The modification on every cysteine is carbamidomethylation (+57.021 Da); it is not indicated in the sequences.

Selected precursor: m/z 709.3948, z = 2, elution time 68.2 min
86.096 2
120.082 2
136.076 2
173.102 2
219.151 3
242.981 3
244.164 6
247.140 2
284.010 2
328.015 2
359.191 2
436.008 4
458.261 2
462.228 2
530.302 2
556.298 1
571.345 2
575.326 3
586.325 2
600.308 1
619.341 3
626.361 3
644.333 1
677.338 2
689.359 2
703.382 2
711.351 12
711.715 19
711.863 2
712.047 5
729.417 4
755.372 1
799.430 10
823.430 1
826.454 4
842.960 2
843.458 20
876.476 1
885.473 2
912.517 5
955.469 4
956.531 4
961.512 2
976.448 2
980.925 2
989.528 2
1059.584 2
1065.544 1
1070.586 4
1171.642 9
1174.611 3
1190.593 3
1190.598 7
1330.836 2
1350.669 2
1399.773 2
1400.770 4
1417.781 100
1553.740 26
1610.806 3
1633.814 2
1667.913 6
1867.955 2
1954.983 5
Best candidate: VFTNINSAIVDPK
Assignment confidence: highly likely, 90%
Modifications: none; Elemental formula: C64H104N16O20; Theoretical neutral mass: 1416.7613 Da; Mass error: +9.7 ppm; Bond coverage: 9 of 12; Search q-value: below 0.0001; Observed mass: 1416.775 Da; Order not fixed by the main ion series: V1-F2, S7-A8, P12-K13
Ions assigned: 244.16 is y2 | 359.19 is y3 | 458.26 is y4 | 571.35 is y5 | 729.42 is y7 | 843.46 is y8 | 956.53 is y9 | 1070.59 is y10 | 1171.64 is y11 | 586.33 is y11²⁺ | 247.14 is b2 | 462.23 is b4 | 575.33 is b5 | 689.36 is b6 | 1059.58 is b10 | 1174.61 is b11 | 219.15 is a2 | 86.10 is immonium L/I | 120.08 is immonium F

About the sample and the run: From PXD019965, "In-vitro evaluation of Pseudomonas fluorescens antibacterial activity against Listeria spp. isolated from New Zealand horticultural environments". Sample origin: Pseudomonas fluorescens. Cultures grown 24 h in BHI broth, pelleted; whole-cell lysates urea-denatured, cysteines alkylated with iodoacetamide, trypsin digested; nanoLC-MS/MS on TripleTOF 6600 with information-dependent acquisition, ProteinPilot search against UniProt P. fluorescens. Sample conditions: material: cells; medium: BHI broth; time: 24 h growth; extract: whole-cell lysate, tryptic digest. Cleavage enzyme: trypsin. Note that the instrument was TripleTOF 6600.